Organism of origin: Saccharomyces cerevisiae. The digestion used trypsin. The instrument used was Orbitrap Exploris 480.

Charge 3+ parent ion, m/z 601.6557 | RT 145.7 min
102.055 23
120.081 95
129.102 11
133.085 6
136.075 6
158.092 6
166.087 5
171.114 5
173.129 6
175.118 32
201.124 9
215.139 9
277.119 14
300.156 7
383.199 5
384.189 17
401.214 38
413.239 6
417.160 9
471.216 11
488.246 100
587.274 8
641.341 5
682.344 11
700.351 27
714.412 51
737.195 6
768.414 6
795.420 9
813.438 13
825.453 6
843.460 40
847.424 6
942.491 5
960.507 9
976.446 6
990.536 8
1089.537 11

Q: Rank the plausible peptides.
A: IGLETADLFEIISPER
Posterior probability: 99%

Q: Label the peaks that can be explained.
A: imm E (102.06), imm F (120.08), y1-NH3 (158.09), b2 (171.11), int(IS-CO) (173.13), y1 (175.12), int(IS) (201.12), int(FE) (277.12), int(GLE) (300.16), y3-H2O (383.20), y3-NH3 (384.19), y3 (401.21), b4 (413.24), int(ETAD) (417.16), y4-NH3 (471.22), y4 (488.25), b7-H2O (682.34), b7 (700.35), y6 (714.41), b8-H2O (795.42), b8 (813.44), y7-H2O (825.45), y7 (843.46), b9-H2O (942.49), b9 (960.51), y8 (990.54), b10 (1089.54)

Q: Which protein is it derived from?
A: Altered inheritance of mitochondria protein 39, mitochondrial (AIM39, Q08223), residues 307 to 322.